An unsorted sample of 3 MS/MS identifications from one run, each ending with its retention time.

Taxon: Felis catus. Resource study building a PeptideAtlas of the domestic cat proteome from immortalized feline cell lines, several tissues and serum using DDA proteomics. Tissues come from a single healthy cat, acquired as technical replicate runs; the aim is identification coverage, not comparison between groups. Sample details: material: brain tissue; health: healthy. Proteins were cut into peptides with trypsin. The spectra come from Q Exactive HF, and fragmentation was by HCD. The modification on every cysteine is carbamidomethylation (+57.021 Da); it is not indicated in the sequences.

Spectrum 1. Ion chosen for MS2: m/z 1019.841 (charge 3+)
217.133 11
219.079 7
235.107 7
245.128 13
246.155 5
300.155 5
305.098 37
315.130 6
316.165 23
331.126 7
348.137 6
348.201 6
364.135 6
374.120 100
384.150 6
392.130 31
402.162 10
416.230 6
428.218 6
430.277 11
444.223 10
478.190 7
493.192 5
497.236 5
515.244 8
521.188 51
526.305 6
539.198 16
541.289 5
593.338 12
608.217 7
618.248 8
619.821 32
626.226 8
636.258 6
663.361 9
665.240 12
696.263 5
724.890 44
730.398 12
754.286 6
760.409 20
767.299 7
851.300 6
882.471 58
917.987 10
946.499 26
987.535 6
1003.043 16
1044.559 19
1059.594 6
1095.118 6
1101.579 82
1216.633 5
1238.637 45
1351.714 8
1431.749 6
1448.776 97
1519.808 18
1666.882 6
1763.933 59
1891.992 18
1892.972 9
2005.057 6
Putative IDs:
1. [Acetyl]-MMSFSGADALLGAPFAPLHGGGSLHYALAR - 0.99
Annotation: y2 +AR 246.155, y4 +AL 430.277, y5 +Y 593.338, y6 +H 730.398, y9 +GSL 987.535, y10 +G 1044.559, y11 +G 1101.579, y12 +H 1238.637, y12++ 619.821, y13 +L 1351.714, y14 +P 1448.776, y14++ 724.890, y15 +A 1519.808, y15++ 760.409, y16 +F 1666.882, y17 +P 1763.933, y17++ 882.471, y18++ +A 917.987, y19 +G 1891.992, y19++ 946.499, y20 +L 2005.057, y20++ 1003.043, y21++ +L 1059.594, y25++ 1216.633, b2 +[Acetyl]-MM 305.098, b3 +S 392.130, b4 +F 539.198, b5 +S 626.226, b7 +GA 754.286, y14-NH3 1431.749, b3-H2O 374.120, b4-H2O 521.188, b5-H2O 608.217, b6-H2O 665.240, b8-H2O 851.300, a3 364.135, internal PF-CO 217.133, internal MS 219.079, internal SF 235.107, internal PF 245.128, internal DAL 300.155, internal GADA 315.130, internal APF 316.165, internal SGAD 331.126, internal PLH 348.201, internal PFAPL 526.305, internal PFAPLH 663.361
Eluted at 139.6 min

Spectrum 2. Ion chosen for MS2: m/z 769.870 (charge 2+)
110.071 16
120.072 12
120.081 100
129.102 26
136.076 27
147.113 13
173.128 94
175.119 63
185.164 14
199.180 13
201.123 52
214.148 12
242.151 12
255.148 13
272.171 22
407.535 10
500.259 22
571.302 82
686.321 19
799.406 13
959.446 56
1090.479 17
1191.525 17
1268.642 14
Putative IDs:
1. SIFTMCLDAPMPR - 0.99
Annotation: y1 +R 175.119, y2 +P 272.171, y4 +PM 500.259, y5 +A 571.302, y6 +D 686.321, y7 +L 799.406, y8 +C 959.446, y9 +M 1090.479, y10 +T 1191.525, b2 +SI 201.123, y2-NH3 255.148, a2 173.128, imm F 120.081
Eluted at 94.0 min

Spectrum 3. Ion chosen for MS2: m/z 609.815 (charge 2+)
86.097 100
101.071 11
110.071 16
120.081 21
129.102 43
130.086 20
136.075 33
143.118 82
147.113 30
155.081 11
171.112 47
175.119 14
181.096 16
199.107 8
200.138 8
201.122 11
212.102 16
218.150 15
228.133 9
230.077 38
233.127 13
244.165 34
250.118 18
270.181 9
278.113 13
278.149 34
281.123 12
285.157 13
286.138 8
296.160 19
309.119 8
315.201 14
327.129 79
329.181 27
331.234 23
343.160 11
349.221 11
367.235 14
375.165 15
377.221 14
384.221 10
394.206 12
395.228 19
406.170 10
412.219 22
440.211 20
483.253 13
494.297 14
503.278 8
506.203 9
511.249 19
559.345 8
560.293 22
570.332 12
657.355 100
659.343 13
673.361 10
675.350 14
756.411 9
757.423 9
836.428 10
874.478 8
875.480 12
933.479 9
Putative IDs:
1. GLDPYNMLAPK - 0.99
Annotation: y1 +K 147.113, y2 +P 244.165, y3 +A 315.201, y6 +NML 673.361, y7 +Y 836.428, y8 +P 933.479, b2 +GL 171.112, b3 +D 286.138, y1-H2O 129.102, y1-NH3 130.086, a2 143.118, internal PYN 375.165, internal PYNM 506.203, imm L/I 86.097, imm Y 136.075
Eluted at 72.1 min